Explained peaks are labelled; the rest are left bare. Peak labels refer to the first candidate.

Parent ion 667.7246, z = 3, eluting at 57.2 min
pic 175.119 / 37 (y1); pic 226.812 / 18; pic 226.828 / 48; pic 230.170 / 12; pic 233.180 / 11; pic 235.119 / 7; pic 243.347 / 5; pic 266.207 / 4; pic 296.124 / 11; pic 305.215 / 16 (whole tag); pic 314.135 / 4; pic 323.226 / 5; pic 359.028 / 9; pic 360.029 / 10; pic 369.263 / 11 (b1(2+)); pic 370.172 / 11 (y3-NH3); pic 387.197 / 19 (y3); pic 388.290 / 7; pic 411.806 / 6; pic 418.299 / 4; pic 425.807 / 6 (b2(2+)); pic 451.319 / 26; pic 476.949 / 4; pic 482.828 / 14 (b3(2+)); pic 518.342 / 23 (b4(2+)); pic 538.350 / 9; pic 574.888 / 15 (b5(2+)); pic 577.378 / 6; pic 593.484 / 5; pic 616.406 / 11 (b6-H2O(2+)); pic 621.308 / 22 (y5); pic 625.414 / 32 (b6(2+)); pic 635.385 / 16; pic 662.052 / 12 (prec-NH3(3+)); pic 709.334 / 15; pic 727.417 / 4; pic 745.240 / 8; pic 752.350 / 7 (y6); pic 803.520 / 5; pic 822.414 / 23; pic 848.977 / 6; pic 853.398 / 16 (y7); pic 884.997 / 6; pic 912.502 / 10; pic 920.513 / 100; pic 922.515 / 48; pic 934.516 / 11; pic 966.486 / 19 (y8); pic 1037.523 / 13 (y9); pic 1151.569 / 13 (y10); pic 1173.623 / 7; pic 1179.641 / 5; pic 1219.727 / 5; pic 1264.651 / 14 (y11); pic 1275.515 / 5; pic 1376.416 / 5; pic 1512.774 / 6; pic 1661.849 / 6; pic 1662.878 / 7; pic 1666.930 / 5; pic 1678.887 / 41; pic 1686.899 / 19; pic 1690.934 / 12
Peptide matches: {"(+304.21)-K(+304.21)LNALTMPHPDR": "99%"}
Modifications: a TMTpro tag on the N-terminus and a TMTpro tag on K1
Molecular formula: C76[13C]14H151N21[15N]4O23S
Share of listed intensity explained: 35%
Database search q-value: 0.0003
Measured neutral mass: 2000.152 Da
Residues whose order the peaks leave open: P8-H9, P10-D11

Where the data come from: The peptides come from proteins digested with trypsin. The spectra were recorded on Orbitrap Fusion Lumos.